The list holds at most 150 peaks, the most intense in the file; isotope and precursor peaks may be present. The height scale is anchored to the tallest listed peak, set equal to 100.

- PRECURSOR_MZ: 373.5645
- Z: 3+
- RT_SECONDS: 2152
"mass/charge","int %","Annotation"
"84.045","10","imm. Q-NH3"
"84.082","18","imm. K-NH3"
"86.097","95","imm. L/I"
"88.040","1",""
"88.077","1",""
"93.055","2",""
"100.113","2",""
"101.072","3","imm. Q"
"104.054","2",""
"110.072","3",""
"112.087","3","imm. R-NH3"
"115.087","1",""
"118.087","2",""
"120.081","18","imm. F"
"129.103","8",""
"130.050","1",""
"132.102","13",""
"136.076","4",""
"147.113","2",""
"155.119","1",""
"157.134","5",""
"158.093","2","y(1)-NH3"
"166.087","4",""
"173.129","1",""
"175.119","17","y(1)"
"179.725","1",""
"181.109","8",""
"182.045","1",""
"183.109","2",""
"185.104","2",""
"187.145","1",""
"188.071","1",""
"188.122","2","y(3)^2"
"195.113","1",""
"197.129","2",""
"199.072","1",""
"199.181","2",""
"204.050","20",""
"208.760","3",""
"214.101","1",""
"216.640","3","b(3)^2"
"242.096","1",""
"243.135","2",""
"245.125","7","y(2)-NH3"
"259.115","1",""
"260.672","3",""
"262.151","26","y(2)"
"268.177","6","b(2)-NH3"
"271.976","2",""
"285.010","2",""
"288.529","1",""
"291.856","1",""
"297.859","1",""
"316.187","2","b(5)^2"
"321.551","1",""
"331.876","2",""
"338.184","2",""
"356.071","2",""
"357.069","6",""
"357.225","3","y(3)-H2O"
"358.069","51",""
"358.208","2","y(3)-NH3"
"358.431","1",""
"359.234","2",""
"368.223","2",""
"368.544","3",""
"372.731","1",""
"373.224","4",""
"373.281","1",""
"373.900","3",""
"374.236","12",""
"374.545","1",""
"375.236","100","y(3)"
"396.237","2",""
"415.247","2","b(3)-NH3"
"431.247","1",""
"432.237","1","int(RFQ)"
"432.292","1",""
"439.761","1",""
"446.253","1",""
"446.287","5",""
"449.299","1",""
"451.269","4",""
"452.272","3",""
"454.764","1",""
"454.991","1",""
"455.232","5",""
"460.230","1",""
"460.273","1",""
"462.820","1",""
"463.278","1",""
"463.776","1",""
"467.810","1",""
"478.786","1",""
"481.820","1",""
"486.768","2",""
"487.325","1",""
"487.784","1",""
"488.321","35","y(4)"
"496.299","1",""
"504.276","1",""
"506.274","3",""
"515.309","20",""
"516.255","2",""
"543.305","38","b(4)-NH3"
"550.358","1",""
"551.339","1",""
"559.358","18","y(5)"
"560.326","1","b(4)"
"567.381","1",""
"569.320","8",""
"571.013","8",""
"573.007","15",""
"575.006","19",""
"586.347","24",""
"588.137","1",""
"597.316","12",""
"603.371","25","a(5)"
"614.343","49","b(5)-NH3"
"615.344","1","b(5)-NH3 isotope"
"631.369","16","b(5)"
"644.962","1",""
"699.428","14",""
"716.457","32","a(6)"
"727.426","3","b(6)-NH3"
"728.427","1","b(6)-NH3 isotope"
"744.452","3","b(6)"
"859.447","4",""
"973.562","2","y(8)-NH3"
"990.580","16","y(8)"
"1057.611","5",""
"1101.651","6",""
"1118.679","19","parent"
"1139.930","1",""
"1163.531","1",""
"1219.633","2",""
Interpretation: KRFQAIISR (99%)
Mods: none
Precursor error: -0.3 ppm
Matched intensity: 60%
Bond coverage: 7 of 8
Protein match: Cryptochrome-2 (CRY2, Q49AN0)
Taxon: Homo sapiens
Neutral mass: 1117.672 Da
Residues the ladder does not order: R2-F3

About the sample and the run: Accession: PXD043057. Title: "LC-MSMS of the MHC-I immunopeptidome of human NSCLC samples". Sample species: Homo sapiens. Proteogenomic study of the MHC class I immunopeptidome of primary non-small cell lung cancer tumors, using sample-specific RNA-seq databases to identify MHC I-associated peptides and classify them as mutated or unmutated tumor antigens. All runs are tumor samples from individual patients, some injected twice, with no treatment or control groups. Conditions of this sample: material: lung tumor tissue; clinical group: non-small cell lung carcinoma; extract: MHC class I immunoprecipitation (W6/32), eluted peptides. No protease digestion was performed before the peptides were measured. Mass spectrometer: orbitrap.